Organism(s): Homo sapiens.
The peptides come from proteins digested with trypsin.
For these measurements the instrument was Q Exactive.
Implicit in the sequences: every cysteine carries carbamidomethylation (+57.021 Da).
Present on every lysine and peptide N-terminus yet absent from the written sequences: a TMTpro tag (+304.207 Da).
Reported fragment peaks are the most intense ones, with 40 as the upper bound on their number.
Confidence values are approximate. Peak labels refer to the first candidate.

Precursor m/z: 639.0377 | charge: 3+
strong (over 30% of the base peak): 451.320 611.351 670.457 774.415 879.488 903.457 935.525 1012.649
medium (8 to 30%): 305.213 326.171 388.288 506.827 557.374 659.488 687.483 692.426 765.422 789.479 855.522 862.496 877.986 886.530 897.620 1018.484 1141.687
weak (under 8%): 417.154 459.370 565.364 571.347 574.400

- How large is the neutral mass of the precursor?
  Applying (m/z − 1.00728) × 3 yields 1914.091 Da.

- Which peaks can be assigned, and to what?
  451.320: y_1, 611.351: y_2, 774.415: y_3, 903.457: y_4, 1018.484: y_5, 574.400: b_2, 687.483: b_3, 897.620: b_5, 1012.649: b_6, 506.827: b_6++, 1141.687: b_7, 571.347: b_7++, 557.374: b_2-NH3, 670.457: b_3-NH3, 659.488: a_3, 326.171: PID internal, 305.213: cleaved tag

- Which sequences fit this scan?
    RLIPIDEYCK - confident, 99%

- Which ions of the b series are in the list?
  b2, b3, b5, b6 and b7.

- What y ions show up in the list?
  y1, y2, y3, y4 and y5.